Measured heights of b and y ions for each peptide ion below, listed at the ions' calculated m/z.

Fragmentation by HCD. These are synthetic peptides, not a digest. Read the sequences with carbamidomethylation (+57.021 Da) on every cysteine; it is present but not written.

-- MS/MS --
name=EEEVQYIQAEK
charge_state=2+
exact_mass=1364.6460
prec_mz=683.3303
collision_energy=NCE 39
'147.113','72' (y1)
'259.092','90' (b2)
'276.155','35' (y2)
'347.193','100' (y3)
'388.135','32' (b3)
'475.251','65' (y4)
'588.335','60' (y5)
'751.398','47' (y6)
'879.457','16' (y7)
'978.525','8' (y8)
'1107.568','4' (y9)

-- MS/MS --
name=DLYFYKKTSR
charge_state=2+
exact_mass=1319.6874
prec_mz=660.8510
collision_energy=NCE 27
'175.119','7' (y1)
'229.118','27' (b2)
'262.151','5' (y2)
'310.198','1' (y5 2+)
'363.199','17' (y3)
'391.730','8' (y6 2+)
'392.182','47' (b3)
'465.264','42' (y7 2+)
'491.294','31' (y4)
'539.250','14' (b4)
'546.795','100' (y8 2+)
'603.338','48' (y9 2+)
'619.389','37' (y5)
'702.313','4' (b5)
'782.452','52' (y6)
'929.520','44' (y7)
'958.503','3' (b7)
'1059.551','1' (b8)
'1092.584','15' (y8)
'1146.583','1' (b9)

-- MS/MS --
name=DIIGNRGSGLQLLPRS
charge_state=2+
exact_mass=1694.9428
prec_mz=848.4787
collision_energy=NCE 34
'106.050','6' (y1)
'229.118','32' (b2)
'359.204','31' (y3)
'399.224','4' (b4)
'472.288','11' (y4)
'556.296','12' (b11 2+)
'585.372','5' (y5)
'612.838','3' (b12 2+)
'669.368','8' (b6)
'669.380','8' (b13 2+)
'713.430','5' (y6)
'734.423','7' (y14 2+)
'790.965','100' (y15 2+)
'795.957','15' (b15 2+)
'883.536','6' (y8)
'970.568','4' (y9)
'983.527','10' (b10)
'1027.589','25' (y10)
'1111.585','14' (b11)
'1224.670','13' (b12)
'1337.754','27' (b13)

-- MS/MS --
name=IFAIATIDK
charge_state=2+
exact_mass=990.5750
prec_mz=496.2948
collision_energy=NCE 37
'147.113','26' (y1)
'261.160','94' (b2)
'262.140','98' (y2)
'330.700','1' (y6 2+)
'332.197','46' (b3)
'375.224','56' (y3)
'445.281','1' (b4)
'476.271','65' (y4)
'547.309','85' (y5)
'617.366','1' (b6)
'660.393','44' (y6)
'731.430','100' (y7)
'878.498','34' (y8)

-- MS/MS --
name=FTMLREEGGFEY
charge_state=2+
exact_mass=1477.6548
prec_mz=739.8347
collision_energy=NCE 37
'182.081','67' (y1)
'249.123','30' (b2)
'311.124','2' (y2)
'380.164','6' (b3)
'493.248','2' (b4)
'649.349','13' (b5)
'778.392','8' (b6)
'907.434','21' (b7)
'964.456','9' (b8)
'986.421','10' (y8)
'1021.477','100' (b9)
'1099.505','11' (y9)
'1168.546','26' (b10)
'1230.546','21' (y10)
'1297.588','14' (b11)
'1331.594','7' (y11)

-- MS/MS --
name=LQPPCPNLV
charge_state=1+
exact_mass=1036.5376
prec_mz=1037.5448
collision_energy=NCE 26
'242.150','1' (b2)
'339.203','1' (b3)
'442.266','2' (y4)
'596.286','2' (b5)
'602.297','1' (y5)
'699.349','1' (y6)
'796.402','100' (y7)
'807.382','1' (b7)
'920.466','2' (b8)
'924.461','1' (y8)

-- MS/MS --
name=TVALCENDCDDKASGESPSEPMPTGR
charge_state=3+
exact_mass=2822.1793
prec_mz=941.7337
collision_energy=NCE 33
'175.119','7' (y1)
'201.123','81' (b2)
'232.140','6' (y2)
'272.160','75' (b3)
'329.671','3' (y6 2+)
'333.188','2' (y3)
'385.245','7' (b4)
'430.241','48' (y4)
'486.234','8' (y9 2+)
'529.750','3' (y10 2+)
'561.281','7' (y5)
'658.334','100' (y6)
'765.865','6' (y15 2+)
'787.377','10' (y7)
'790.322','2' (b14 2+)
'823.378','4' (y16 2+)
'874.409','14' (y8)
'960.907','7' (y18 2+)
'971.461','59' (y9)
'1018.420','3' (y19 2+)
'1018.912','4' (b19 2+)
'1058.494','31' (y10)
'1075.442','9' (y20 2+)
'1131.960','2' (b21 2+)
'1139.963','7' (y21 2+)
'1187.536','6' (y11)
'1219.978','16' (y22 2+)
'1244.558','19' (y12)
'1276.520','6' (y23 2+)
'1312.039','13' (y24 2+)
'1331.590','23' (y13)
'1402.627','18' (y14)
'1530.722','5' (y15)
'1645.749','4' (y16)

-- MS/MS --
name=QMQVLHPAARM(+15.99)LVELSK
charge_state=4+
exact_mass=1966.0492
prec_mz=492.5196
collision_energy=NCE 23
'147.113','6' (y1)
'234.145','3' (y2)
'260.106','7' (b2)
'347.229','3' (y3)
'369.192','3' (b6 2+)
'378.206','1' (b10 3+)
'410.901','26' (y11 3+)
'456.587','25' (y12 3+)
'476.271','4' (y4)
'494.282','58' (y13 3+)
'527.304','81' (y14 3+)
'567.321','3' (y10 2+)
'569.991','33' (y15 3+)
'600.317','3' (b5)
'607.655','2' (b16 3+)
'613.671','15' (y16 3+)
'615.847','100' (y11 2+)
'684.377','10' (y12 2+)
'737.376','3' (b6)
'740.919','7' (y13 2+)
'790.453','3' (y14 2+)
'810.921','1' (b14 2+)

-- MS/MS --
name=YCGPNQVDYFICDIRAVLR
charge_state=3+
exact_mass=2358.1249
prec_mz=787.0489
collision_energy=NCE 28
'175.119','5' (y1)
'324.101','74' (b2)
'364.250','14' (y6 2+)
'381.123','13' (b3)
'501.779','4' (y8 2+)
'558.321','6' (y9 2+)
'592.218','5' (b5)
'631.856','8' (y10 2+)
'713.387','23' (y11 2+)
'720.277','3' (b6)
'727.494','6' (y6)
'770.901','42' (y12 2+)
'819.345','3' (b7)
'820.435','34' (y13 2+)
'884.464','16' (y14 2+)
'941.486','8' (y15 2+)
'990.012','19' (y16 2+)
'1018.523','100' (y17 2+)
'1098.538','3' (y18 2+)

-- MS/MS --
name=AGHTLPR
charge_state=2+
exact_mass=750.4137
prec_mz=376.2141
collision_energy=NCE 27
'175.119','18' (y1)
'266.125','22' (b3)
'272.172','7' (y2)
'312.185','79' (y5 2+)
'340.696','27' (y6 2+)
'385.256','22' (y3)
'486.303','100' (y4)
'623.362','7' (y5)

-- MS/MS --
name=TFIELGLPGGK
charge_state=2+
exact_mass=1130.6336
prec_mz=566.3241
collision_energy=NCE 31
'147.113','1' (y1)
'204.134','3' (y2)
'249.123','73' (b2)
'261.156','7' (y3)
'358.208','100' (y4)
'362.207','8' (b3)
'442.266','3' (y9 2+)
'471.293','7' (y5)
'491.250','9' (b4)
'528.314','38' (y6)
'604.334','1' (b5)
'641.398','42' (y7)
'661.356','2' (b6)
'770.441','53' (y8)
'883.525','61' (y9)
'1030.593','1' (y10)

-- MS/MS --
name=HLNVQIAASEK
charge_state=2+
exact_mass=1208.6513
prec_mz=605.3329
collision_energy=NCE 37
'147.113','33' (y1)
'251.150','100' (b2)
'276.155','13' (y2)
'296.664','11' (b5 2+)
'353.206','10' (b6 2+)
'363.187','34' (y3)
'365.193','18' (b3)
'388.724','6' (b7 2+)
'424.243','1' (b8 2+)
'434.225','30' (y4)
'464.262','20' (b4)
'467.759','1' (b9 2+)
'505.262','39' (y5)
'592.320','40' (b5)
'618.346','19' (y6)
'705.404','19' (b6)
'746.404','9' (y7)
'776.441','10' (b7)
'845.473','8' (y8)
'847.478','4' (b8)
'934.510','2' (b9)
'959.516','26' (y9)
'1063.553','1' (b10)
'1072.600','11' (y10)